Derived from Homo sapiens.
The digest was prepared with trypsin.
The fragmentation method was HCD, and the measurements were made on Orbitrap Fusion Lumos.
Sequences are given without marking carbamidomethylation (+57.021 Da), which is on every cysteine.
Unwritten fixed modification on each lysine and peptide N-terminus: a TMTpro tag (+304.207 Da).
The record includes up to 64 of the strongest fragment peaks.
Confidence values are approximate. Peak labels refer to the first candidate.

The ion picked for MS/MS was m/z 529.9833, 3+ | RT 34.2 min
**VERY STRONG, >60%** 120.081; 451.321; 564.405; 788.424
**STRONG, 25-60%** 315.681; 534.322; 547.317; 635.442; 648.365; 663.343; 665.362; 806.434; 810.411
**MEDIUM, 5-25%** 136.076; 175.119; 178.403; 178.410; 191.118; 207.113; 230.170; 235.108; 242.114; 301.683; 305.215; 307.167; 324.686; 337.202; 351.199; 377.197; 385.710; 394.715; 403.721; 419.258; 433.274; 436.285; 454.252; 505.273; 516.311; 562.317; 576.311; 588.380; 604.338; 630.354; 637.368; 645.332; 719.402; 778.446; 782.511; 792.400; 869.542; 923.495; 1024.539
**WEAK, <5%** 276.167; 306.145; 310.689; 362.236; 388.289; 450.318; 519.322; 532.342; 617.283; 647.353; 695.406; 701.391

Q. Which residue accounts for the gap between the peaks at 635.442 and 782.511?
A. A residue mass of 147.068, that of phenylalanine (F), matches the observed gap of 147.069.

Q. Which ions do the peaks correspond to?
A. 120.081 (immonium F), 451.321 (y1), 564.405 (y2), 788.424 (b6-H2O), 547.317 (b3), 635.442 (y3), 806.434 (b6), 648.365 (b4), 630.354 (b4-H2O), 719.402 (b5), 207.113 (int. SF-CO), 419.258 (b2), 869.542 (y5), 305.215 (intact tag), 782.511 (y4), 235.108 (int. SF), 1024.539 (b8), 362.236 (b1), 306.145 (int. ASF), 519.322 (a3), 701.391 (b5-H2O)

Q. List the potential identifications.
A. GGQTASFALK
P(correct): 0.99

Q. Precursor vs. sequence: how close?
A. The calculated m/z equals 529.9832; accordingly, the error equals +0.2 ppm.

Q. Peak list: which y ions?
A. y1, y2, y3, y4 and y5.

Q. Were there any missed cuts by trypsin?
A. Zero.